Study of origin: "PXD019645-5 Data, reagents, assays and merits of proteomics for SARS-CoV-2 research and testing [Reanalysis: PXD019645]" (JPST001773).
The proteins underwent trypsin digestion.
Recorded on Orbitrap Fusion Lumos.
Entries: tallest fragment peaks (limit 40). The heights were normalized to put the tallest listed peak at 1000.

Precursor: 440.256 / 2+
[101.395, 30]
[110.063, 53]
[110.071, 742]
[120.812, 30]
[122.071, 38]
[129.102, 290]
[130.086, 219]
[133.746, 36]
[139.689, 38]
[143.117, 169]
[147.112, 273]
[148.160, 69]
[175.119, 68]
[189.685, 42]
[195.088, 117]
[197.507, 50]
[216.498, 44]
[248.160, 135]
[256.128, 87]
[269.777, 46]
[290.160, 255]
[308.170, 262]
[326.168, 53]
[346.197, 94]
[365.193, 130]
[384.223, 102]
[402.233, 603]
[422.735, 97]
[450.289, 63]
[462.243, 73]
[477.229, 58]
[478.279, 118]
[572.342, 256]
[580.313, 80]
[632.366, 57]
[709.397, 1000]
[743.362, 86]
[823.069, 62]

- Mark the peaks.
  147.112: y1 +K
248.160: y2 +T
402.233: y4 +PG
572.342: y6 +GL
709.397: y7 +H
308.170: b3 +GLH
365.193: b4 +G
478.279: b5 +L
129.102: y1-H2O
130.086: y1-NH3
384.223: y4-H2O
346.197: y7-H2O^2
290.160: b3-H2O
143.117: a2
195.088: int(HG)
256.128: int(PGT)
110.071: Imm-H

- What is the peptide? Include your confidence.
  GLHGLPGTK (99%)